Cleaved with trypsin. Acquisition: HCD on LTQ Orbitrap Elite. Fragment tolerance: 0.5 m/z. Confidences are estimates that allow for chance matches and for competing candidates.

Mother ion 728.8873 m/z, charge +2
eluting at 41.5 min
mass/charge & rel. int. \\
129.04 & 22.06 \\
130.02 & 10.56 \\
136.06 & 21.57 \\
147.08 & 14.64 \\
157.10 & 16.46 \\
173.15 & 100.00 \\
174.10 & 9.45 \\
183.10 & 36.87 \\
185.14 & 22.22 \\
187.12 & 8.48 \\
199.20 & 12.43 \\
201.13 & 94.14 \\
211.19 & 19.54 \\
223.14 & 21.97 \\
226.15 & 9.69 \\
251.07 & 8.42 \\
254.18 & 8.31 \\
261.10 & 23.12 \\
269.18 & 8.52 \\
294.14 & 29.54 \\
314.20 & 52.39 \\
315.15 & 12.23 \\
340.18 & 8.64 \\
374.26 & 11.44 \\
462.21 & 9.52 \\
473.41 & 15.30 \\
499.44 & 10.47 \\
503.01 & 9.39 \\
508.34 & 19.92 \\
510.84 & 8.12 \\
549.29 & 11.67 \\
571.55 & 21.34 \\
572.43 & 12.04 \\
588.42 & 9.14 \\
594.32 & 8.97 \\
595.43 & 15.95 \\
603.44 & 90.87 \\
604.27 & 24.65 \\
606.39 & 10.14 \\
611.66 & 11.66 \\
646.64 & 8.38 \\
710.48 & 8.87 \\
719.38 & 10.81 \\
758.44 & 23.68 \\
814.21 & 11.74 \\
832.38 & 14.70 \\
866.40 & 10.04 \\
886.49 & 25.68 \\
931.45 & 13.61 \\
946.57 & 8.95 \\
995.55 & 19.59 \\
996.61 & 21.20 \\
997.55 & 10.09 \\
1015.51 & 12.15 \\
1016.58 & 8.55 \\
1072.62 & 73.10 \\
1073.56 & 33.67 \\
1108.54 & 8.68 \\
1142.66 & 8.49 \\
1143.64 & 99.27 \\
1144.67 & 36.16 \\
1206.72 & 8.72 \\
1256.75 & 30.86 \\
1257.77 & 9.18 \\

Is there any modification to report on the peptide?
Nope.

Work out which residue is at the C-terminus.
Lysine, K.

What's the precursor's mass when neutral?
Take the m/z, subtract 1.00728, multiply what remains by 2, and you get 1455.760 Da.

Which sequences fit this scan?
{"SIIAGEQYSTIFK": "99%"}

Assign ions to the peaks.
173.15 -> a2, 1143.64 -> y10, 201.13 -> b2, 1072.62 -> y9, 314.20 -> b3, 183.10 -> b2-H2O, 1144.67 -> y10 13C, 1073.56 -> y9 13C, 1256.75 -> y11, 294.14 -> y2, 886.49 -> y7, 758.44 -> y6, 129.04 -> y1-H2O, 136.06 -> immonium Y, 508.34 -> y4, 595.43 -> y5, 147.08 -> y1, 931.45 -> b9-H2O, 1015.51 -> y8, 1257.77 -> y11 13C, 1016.58 -> y8 13C

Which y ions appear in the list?
y1, y2, y4, y5, y6, y7, y8, y9, y10 and y11.

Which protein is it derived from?
Putative solute-binding component of ABC transporter (Ccel_2687, B8I712, Ruminiclostridium cellulolyticum), residues 279 to 291.

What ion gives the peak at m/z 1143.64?
The identity of the m/z 1143.64 peak is y10: the last 10 residues (AGEQYSTIFK), charge 1+.